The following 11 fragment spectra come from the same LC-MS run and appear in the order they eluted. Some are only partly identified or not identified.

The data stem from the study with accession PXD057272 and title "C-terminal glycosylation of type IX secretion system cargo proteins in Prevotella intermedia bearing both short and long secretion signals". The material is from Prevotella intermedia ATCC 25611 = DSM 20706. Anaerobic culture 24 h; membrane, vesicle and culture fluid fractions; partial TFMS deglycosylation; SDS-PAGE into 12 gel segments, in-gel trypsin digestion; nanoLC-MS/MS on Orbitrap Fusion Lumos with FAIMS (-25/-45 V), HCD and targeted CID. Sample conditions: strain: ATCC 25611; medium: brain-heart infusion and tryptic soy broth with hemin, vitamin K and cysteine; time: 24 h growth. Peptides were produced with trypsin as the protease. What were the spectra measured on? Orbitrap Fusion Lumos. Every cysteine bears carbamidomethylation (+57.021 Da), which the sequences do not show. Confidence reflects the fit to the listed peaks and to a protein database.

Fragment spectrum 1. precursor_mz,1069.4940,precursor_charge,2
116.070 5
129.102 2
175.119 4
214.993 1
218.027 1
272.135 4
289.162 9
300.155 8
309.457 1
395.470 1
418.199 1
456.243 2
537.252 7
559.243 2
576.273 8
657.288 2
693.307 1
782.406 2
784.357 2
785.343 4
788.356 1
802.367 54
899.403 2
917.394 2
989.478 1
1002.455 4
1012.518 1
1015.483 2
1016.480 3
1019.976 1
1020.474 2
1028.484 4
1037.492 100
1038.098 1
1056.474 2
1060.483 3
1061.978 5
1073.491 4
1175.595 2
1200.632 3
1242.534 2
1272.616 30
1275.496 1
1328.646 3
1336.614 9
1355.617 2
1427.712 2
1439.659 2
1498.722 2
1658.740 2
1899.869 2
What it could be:
  GVE(me)VGYM(ox)LADRDPETGENR: fairly high
Mods: methylation on E3 and oxidation on M7 | Precursor error: -0.5 ppm | Intensity explained: 83% | Cleavages seen: 9 of 18
Fragment ions: y1 175.119; y2 289.162; y3 418.199; y5 576.273; y7 802.367; y8 917.394; y9 1073.491; y9(2+) 537.252; b3 300.155; b5 456.243; b12 1336.614; y2-NH3 272.135; y5-NH3 559.243; y7-H2O 784.357; y7-NH3 785.343; y9-NH3 1056.474; y11-NH3 1242.534; y12-NH3 1355.617; b12-CH4SO 1272.616; b14-CH4SO 1498.722; b18-CH4SO 1899.869; a2 129.102; p-CH4SO(2+) 1037.492; p-H2O(2+) 1060.483

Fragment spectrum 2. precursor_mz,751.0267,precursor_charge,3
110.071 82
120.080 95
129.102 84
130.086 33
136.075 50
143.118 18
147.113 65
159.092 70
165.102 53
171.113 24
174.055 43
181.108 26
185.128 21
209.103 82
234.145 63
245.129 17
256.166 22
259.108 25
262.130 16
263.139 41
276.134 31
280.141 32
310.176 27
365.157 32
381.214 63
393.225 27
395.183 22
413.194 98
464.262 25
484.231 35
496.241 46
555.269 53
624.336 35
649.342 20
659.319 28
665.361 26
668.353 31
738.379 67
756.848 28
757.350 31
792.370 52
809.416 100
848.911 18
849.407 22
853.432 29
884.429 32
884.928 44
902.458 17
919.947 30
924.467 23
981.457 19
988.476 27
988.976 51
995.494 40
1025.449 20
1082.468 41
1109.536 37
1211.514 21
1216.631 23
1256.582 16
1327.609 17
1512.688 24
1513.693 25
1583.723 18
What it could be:
  FQHAALAGGAW(diox)NWANKDFSK: fairly high
Mods: dioxidation on W11 | Precursor error: -1.1 ppm | Intensity explained: 78% | Cleavages seen: 17 of 19
Fragment ions: y1 147.113; y2 234.145; y3 381.214; y4 496.241; y5 624.336; y6 738.379; y7 809.416; y8 995.494; y9 1109.536; y10 1327.609; y13 1512.688; y13(2+) 756.848; y14 1583.723; y14(2+) 792.370; y15(2+) 848.911; y16(2+) 884.429; y17(2+) 919.947; y18(2+) 988.476; y18(3+) 659.319; b2 276.134; b3 413.194; b4 484.231; b5 555.269; b6 668.353; b9 853.432; b10 924.467; b12 1256.582; b14 1513.693; b14(2+) 757.350; y1-H2O 129.102; y1-NH3 130.086; b2-NH3 259.108; b3-H2O 395.183; internal HA-CO 181.108; internal AL 185.128; internal HA 209.103; internal AAL 256.166; internal HAA 280.141; internal HAAL 393.225; immonium H 110.071; immonium F 120.080; immonium W 159.092; y15(2+)+i 849.407; y16(2+)+i 884.928; y18(2+)+i 988.976

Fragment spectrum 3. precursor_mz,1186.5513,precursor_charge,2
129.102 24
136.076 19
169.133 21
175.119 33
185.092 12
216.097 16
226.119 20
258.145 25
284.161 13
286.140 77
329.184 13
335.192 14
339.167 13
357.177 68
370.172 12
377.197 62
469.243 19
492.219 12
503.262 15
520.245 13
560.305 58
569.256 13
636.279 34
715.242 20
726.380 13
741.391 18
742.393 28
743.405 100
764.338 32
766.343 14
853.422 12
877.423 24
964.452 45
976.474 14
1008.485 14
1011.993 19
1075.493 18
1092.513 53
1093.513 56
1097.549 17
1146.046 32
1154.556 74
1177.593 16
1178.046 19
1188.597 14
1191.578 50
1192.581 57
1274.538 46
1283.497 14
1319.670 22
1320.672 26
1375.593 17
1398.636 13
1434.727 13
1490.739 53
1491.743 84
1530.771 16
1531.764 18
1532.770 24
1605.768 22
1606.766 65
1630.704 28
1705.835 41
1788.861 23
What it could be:
  DGLAYM(ox)VDGNKVQSLQGSDMAR via the M+1 peak: low
  DGLAYM(ox)VDGN(deam)KVQSLQGSDMAR: very low
Fragment ions for the leading candidate: y1 175.119; y3 377.197; y4 492.219; y6 636.279; y7 764.338; y8 877.423; y9 964.452; y10 1092.513; y11 1191.578; y12 1319.670; y14 1490.739; y15 1605.768; b3 286.140; b4 357.177; b5 520.245; b7 766.343; y10-NH3 1075.493; b4-H2O 339.167; a3 258.145; a4 329.184; immonium Y 136.076; y10+i 1093.513; y11+i 1192.581; y12+i 1320.672; y14+i 1491.743; y15+i 1606.766

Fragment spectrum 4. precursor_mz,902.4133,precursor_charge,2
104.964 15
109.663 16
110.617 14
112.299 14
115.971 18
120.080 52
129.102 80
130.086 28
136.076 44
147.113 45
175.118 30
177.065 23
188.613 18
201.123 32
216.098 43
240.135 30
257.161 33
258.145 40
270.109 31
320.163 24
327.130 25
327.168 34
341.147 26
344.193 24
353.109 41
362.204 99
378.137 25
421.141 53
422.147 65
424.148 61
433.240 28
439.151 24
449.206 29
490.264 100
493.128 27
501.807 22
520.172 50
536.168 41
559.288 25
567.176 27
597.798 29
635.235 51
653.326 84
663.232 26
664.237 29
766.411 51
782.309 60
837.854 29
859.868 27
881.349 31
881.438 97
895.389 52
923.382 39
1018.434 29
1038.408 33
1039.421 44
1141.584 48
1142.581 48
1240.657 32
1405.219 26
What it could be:
  LGPGDAVFIDIYGASQK plus an iron(III) ion in place of three protons (+52.911 Da), site not determined: fairly high
Fragment ions: y1 147.113; y3 362.204; y4 433.240; y5 490.264; y6 653.326; y7 766.411; y8 881.438; y10 1141.584; y11 1240.657; b5 493.128; b7 663.232; b9 923.382; b10 1038.408; y1-H2O 129.102; y1-NH3 130.086; y2-H2O 257.161; y2-NH3 258.145; y3-H2O 344.193; a7 635.235; a9 895.389; internal GAS 216.098; internal DIYG 449.206; immonium F 120.080; immonium Y 136.076; y10+i 1142.581

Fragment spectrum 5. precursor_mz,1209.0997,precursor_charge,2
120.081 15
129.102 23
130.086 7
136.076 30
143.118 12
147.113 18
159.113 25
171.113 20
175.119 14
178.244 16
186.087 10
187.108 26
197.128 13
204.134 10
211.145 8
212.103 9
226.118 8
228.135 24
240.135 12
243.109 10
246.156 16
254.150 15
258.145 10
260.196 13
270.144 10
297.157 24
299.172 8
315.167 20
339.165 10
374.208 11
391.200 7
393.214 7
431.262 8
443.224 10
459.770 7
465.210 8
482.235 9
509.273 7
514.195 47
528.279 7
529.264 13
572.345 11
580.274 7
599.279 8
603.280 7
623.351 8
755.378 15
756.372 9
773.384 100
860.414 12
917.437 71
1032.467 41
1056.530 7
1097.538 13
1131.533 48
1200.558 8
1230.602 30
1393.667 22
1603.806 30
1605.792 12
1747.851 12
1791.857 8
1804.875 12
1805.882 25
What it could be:
  GIGSINAGGSPLYVVDGSPFD(-h2o)GDIK: low
  GIGSINAGGSPLYVVDGSPFDGD(-h2o)IK: low
The peaks do not settle the modification site.
Fragment ions for the leading candidate: y1 147.113; y2 260.196; y5 529.264; y7 773.384; y8 860.414; y9 917.437; y10 1032.467; y11 1131.533; y12 1230.602; y13 1393.667; y15 1603.806; y17 1747.851; y18 1804.875; b2 171.113; b3 228.135; b4 315.167; y1-H2O 129.102; y1-NH3 130.086; y7-H2O 755.378; b4-H2O 297.157; a2 143.118; internal NA 186.087; internal PL 211.145; internal IGS-H2O 240.135; internal NAG 243.109; internal IGS 258.145; internal INA 299.172; internal PLY 374.208; internal PFD(-h2o)GD 514.195; internal PLYVV 572.345; immonium F 120.081; immonium Y 136.076; y18+i 1805.882

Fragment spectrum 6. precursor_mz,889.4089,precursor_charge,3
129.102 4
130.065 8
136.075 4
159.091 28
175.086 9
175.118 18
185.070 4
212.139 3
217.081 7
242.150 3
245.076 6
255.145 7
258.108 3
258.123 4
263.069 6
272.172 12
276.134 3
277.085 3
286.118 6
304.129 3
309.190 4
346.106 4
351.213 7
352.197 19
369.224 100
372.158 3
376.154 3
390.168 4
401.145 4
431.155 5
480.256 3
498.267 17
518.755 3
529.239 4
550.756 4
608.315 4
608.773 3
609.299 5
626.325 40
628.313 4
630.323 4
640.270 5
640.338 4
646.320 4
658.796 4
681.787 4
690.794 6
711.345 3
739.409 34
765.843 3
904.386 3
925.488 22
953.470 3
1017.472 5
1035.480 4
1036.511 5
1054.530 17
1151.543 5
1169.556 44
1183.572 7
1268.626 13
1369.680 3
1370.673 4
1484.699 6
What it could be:
  W(ox)TDKVM(diox)ELMDTVDEWIQEPPR: low
  WTDKVM(diox)ELM(ox)DTVDEWIQEPPR: low
The peaks do not settle the modification site.
Fragment ions for the leading candidate: y1 175.118; y2 272.172; y3 369.224; y4 498.267; y5 626.325; y6 739.409; y7 925.488; y8 1054.530; y9 1169.556; y10 1268.626; y11 1369.680; y12 1484.699; b2 304.129; b5 646.320; y2-NH3 255.145; y3-H2O 351.213; y3-NH3 352.197; y4-H2O 480.256; y5-H2O 608.315; y5-NH3 609.299; y8-H2O 1036.511; y9-H2O 1151.543; b2-H2O 286.118; b3-H2O 401.145; b4-H2O 529.239; b5-H2O 628.313; b10-H2O(2+) 640.270; b11-H2O(2+) 690.794; a1 175.086; a2 276.134; internal TD 217.081; internal IQ 242.150; internal DE 245.076; internal QE 258.108; internal DEW 431.155; immonium W 159.091; y11+i 1370.673

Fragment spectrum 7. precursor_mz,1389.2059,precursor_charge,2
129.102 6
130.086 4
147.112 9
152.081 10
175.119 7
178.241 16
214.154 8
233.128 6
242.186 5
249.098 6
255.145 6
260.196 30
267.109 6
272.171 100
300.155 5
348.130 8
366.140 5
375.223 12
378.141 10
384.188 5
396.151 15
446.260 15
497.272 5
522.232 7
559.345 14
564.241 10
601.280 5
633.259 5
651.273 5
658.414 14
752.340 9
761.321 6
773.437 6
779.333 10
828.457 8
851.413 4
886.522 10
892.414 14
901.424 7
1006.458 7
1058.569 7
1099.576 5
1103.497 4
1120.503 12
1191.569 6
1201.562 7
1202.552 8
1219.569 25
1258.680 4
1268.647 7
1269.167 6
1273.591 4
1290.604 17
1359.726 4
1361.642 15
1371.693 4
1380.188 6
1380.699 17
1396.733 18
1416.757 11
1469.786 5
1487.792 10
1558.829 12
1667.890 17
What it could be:
  (ac)-HSEPASQINNVAAGTSLGDLDVLADLK: fairly high
Mods: acetylation on the N-terminus | Precursor error: +3.4 ppm | Intensity explained: 62% | Cleavages seen: 22 of 26
Fragment ions: y1 147.112; y2 260.196; y3 375.223; y4 446.260; y5 559.345; y6 658.414; y7 773.437; y8 886.522; y10 1058.569; y12 1258.680; y13 1359.726; y14 1416.757; y15 1487.792; y16 1558.829; b2 267.109; b3 396.151; b5 564.241; b6 651.273; b7 779.333; b8 892.414; b9 1006.458; b10 1120.503; b11 1219.569; b12 1290.604; b13 1361.642; y1-H2O 129.102; y1-NH3 130.086; y2-H2O 242.186; y15-H2O 1469.786; b2-H2O 249.098; b3-H2O 378.141; b6-H2O 633.259; b7-H2O 761.321; b11-H2O 1201.562; b11-NH3 1202.552; b17-H2O(2+) 851.413; a1 152.081; a11 1191.569; p-H2O(2+) 1380.188; internal LAD 300.155; internal PASQ 384.188; internal PASQI 497.272; p-H2O(2+)+i 1380.699

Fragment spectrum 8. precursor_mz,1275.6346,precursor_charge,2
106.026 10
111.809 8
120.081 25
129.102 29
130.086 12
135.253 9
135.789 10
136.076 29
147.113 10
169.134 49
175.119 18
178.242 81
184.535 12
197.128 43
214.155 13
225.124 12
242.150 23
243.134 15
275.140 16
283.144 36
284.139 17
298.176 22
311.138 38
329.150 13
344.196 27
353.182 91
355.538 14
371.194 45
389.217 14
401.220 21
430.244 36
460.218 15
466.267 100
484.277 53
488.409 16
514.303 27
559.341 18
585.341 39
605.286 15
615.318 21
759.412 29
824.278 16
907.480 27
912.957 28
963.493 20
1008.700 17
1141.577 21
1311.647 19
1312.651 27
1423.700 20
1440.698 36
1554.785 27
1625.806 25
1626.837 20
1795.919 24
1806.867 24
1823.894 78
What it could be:
  YFTPVFGLAIEGNAYFSN(deam)KPWK: low
  YFTPVFGLAIEGN(deam)AYFSNKPWK: very low
The peaks do not settle the modification site.
Fragment ions for the leading candidate: y1 147.113; y3 430.244; y7 907.480; y9 1141.577; y11 1312.651; y13 1554.785; y14 1625.806; y16 1795.919; b2 311.138; y1-H2O 129.102; y1-NH3 130.086; y12-H2O 1423.700; y17-NH3(2+) 963.493; a2 283.144; internal GLA 242.150; internal TPV 298.176; internal AIEG 371.194; internal PVFG 401.220; internal PVFGL 514.303; internal PVFGLA 585.341; immonium F 120.081; immonium Y 136.076

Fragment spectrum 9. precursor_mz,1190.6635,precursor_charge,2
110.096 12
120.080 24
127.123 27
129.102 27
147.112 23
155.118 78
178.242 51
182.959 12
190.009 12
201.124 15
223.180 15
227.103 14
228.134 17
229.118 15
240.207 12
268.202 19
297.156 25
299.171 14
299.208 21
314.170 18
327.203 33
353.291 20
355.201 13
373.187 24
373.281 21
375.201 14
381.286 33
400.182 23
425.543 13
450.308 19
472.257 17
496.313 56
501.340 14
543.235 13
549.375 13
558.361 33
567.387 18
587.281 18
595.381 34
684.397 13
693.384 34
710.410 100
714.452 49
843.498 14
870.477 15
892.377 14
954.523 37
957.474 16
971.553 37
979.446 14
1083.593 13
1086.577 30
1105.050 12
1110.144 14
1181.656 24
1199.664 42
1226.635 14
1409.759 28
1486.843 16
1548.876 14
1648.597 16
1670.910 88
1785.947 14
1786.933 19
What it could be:
  (+26)-KILDVDPFQVLDQEGVGQLIK: fairly high
Mods: an acetaldehyde adduct on the N-terminus | Precursor error: +3.1 ppm | Intensity explained: 67% | Cleavages seen: 16 of 20
Fragment ions: y1 147.112; y3 373.281; y4 501.340; y5 558.361; y7 714.452; y8 843.498; y9 971.553; y10 1086.577; y11 1199.664; y15 1670.910; y16 1785.947; b1 155.118; b2 268.202; b3 381.286; b4 496.313; b5 595.381; b6 710.410; b8 954.523; b10 1181.656; b12 1409.759; y1-H2O 129.102; b6-NH3 693.384; a1 127.123; a2 240.207; a3 353.291; a5 567.387; internal LD-CO 201.124; internal QV 228.134; internal LD 229.118; internal GQL 299.171; internal PFQ 373.187; internal FQV 375.201; internal PFQV 472.257; immonium F 120.080

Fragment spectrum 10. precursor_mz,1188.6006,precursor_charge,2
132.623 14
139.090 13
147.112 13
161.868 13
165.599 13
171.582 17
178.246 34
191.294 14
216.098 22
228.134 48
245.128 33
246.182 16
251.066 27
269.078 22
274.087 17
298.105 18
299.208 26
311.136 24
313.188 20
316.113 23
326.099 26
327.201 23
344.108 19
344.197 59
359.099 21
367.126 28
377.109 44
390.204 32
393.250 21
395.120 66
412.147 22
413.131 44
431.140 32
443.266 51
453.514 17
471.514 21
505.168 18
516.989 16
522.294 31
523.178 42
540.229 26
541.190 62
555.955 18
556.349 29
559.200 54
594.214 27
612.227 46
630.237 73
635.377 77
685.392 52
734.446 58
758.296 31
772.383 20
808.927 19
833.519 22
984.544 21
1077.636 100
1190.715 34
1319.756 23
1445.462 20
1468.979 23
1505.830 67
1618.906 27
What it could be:
  (ac)-EDGSQAQLGEELPFVVIEFVK: fairly high
Mods: acetylation on the N-terminus | Precursor error: -1.3 ppm | Intensity explained: 61% | Cleavages seen: 16 of 20
Fragment ions: y1 147.112; y2 246.182; y3 393.250; y4 522.294; y5 635.377; y6 734.446; y7 833.519; y9 1077.636; y10 1190.715; y11 1319.756; y13 1505.830; y14 1618.906; b3 344.108; b4 431.140; b5 559.200; b6 630.237; b7 758.296; b2-H2O 269.078; b3-H2O 326.099; b4-H2O 413.131; b5-H2O 541.190; b6-H2O 612.227; a3 316.113; internal SQ 216.098; internal PF 245.128; internal AQL 313.188; internal PFV 344.197; internal IEF 390.204; internal PFVV 443.266; internal PFVVI 556.349; internal PFVVIE 685.392

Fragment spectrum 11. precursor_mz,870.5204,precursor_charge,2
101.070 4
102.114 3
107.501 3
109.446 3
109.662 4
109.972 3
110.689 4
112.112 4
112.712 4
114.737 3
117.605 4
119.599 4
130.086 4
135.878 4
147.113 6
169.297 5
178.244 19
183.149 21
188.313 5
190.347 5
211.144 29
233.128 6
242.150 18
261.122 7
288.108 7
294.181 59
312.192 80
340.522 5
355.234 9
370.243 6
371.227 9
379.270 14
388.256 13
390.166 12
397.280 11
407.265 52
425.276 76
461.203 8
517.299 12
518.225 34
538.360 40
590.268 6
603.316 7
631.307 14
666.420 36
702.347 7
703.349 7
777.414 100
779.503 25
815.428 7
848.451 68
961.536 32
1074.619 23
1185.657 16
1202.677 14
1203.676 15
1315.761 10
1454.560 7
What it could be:
  (+26)-IATLLQLLAPYEQIK: fairly high
Mods: an acetaldehyde adduct on the N-terminus | Precursor error: +1.7 ppm | Intensity explained: 86% | Cleavages seen: 11 of 14
Fragment ions: y1 147.113; y3 388.256; y4 517.299; y6 777.414; y7 848.451; y8 961.536; y9 1074.619; y10 1202.677; y11 1315.761; b2 211.144; b3 312.192; b4 425.276; b5 538.360; b6 666.420; b7 779.503; y1-NH3 130.086; y3-H2O 370.243; y3-NH3 371.227; y10-NH3 1185.657; b3-H2O 294.181; b4-H2O 407.265; a1 112.112; a2 183.149; a4 397.280; internal PY-CO 233.128; internal LQ 242.150; internal PY 261.122; internal LLQ 355.234; internal PYE 390.166; internal APYE 461.203; internal PYEQ 518.225; internal PYEQI 631.307; immonium Q 101.070; y10+i 1203.676